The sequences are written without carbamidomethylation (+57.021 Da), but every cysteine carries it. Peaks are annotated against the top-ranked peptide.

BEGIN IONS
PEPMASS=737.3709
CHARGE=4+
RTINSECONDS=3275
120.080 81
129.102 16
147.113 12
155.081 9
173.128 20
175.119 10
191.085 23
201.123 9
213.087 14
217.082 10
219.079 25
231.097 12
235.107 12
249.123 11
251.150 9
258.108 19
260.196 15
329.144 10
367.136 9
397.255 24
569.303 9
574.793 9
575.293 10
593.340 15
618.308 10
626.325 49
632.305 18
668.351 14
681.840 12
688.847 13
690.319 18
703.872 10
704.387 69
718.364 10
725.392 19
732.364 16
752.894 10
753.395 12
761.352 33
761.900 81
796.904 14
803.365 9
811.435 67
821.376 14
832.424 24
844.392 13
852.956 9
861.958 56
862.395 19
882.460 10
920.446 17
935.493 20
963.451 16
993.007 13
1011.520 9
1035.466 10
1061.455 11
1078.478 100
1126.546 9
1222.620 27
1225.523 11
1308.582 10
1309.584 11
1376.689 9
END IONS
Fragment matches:
m/z 147.11: y1+ +K
m/z 260.20: y2+ +I
m/z 397.26: y3+ +H
m/z 569.30: y5+ +GD
m/z 626.33: y6+ +G
m/z 725.39: y7+ +V
m/z 704.39: y13++
m/z 761.90: y14++ +D
m/z 811.44: y15++ +V
m/z 861.96: y16++ +T
m/z 935.49: y17++ +F
m/z 993.01: y18++ +D
m/z 129.10: y1-H2O+
m/z 752.89: y14-H2O++
m/z 852.96: y16-H2O++
m/z 1308.58: b11-NH3+
m/z 761.35: b13-H2O++
m/z 173.13: int TV-CO
m/z 201.12: int TV
m/z 217.08: int TD
m/z 249.12: int FT
m/z 251.15: int HI
m/z 329.14: int VGGD
m/z 367.14: int GGDH
m/z 120.08: immonium F
m/z 753.40: y14-H2O++ isotope
m/z 1309.58: b11-NH3+ isotope
Suggested sequence: (ac)-DVFREATTDFTVDSRPLTQVGGDHIK
Match probability: 99%
Lower-ranked matches: none found
Modifications: acetylation on the N-terminus
Elemental formula: C128H200N36O44
Bond coverage: 12 of 25
Protein: Filamin-B (FLNB, O75369)
Species: Homo sapiens
Neutral mass: 2945.454 Da
Stretches of unproven order: D1-T8, S14-Q19, G22-D23

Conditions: The sample was sourced from Homo sapiens. Sample details: clinical group: histologically normal; time: fetal; material: testis; extract: basic reversed-phase peptide fractionation; method: basic reversed-phase fractionation, LTQ Orbitrap Elite; fraction: 07. Proteolysis was carried out with trypsin. Dissociation method: HCD.